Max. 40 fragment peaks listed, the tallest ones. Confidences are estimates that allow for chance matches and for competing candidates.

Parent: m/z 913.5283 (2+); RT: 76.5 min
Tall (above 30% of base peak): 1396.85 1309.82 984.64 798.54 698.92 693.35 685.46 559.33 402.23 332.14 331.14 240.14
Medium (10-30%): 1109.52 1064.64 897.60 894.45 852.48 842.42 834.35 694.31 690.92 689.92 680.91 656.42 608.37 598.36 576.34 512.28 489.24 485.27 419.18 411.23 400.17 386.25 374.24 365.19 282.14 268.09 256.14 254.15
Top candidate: no confident match
Neutral mass: 1825.042 Da

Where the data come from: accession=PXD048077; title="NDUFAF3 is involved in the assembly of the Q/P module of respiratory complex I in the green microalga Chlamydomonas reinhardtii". Species of origin: Chlamydomonas reinhardtii. Conditions of this sample: material: purified mitochondria; extract: immunoprecipitation eluate. Protease: trypsin. Mass spectrometer used: Q Exactive.